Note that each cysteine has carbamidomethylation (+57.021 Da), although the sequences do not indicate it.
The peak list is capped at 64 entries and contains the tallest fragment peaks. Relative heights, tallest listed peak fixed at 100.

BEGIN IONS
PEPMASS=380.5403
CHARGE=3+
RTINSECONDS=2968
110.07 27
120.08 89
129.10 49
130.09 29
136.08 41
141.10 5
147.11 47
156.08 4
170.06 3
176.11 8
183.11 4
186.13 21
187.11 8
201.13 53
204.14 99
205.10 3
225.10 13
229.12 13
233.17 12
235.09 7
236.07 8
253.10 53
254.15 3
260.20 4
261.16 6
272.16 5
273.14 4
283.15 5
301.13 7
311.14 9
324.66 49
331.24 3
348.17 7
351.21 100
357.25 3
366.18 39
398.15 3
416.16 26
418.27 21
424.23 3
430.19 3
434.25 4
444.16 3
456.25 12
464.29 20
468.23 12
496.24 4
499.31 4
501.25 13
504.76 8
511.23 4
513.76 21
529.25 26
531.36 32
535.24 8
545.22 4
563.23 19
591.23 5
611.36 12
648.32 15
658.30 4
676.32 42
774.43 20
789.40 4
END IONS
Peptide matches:
1. LDHYFIFGK (confidence 0.99)
PTMs: none
Formula: C57H78N12O13
Precursor mass error: +15.7 ppm
Explained intensity: 83%
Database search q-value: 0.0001
Protein match: Putative tRNA (cytidine(34)-2'-O)-methyltransferase (trmL, A0AAW9JU28)
Protein positions: 97-105
Protein's organism: Carnobacterium maltaromaticum
Observed mass: 1138.599 Da
Annotated peaks: 110.07 (imm(H)); 120.08 (imm(F)); 129.10 (y1-18); 130.09 (y1-17); 136.08 (imm(Y)); 147.11 (y1); 176.11 (y3^2); 186.13 (y2-18); 187.11 (y2-17); 201.13 (a2); 204.14 (y2); 205.10 (internal FG); 225.10 (internal DH-28); 229.12 (b2); 233.17 (internal FI-28); 253.10 (internal DH); 261.16 (internal FI); 273.14 (internal HY-28); 283.15 (internal YF-28); 301.13 (internal HY); 311.14 (internal YF); 348.17 (b3-18); 351.21 (y3); 366.18 (b3); 416.16 (internal DHY); 424.23 (internal YFI); 456.25 (y7^2); 464.29 (y4); 501.25 (a4); 504.76 (y8-18^2); 511.23 (b4-18); 513.76 (y8^2); 529.25 (b4); 563.23 (internal DHYF); 611.36 (y5); 648.32 (a5); 658.30 (b5-18); 676.32 (b5); 774.43 (y6); 789.40 (b6)

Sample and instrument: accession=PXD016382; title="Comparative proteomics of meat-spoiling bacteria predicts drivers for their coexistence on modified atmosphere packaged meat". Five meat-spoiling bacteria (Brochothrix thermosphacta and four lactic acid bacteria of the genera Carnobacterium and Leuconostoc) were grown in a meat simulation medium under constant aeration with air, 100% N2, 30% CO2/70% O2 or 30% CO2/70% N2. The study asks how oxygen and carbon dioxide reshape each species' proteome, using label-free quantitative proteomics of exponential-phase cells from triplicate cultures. Sample details: material: bacterial cells; medium: meat simulation medium; time: exponential growth phase. Protein digestion was performed with trypsin. Data were collected with HCD fragmentation on Q Exactive HF-X.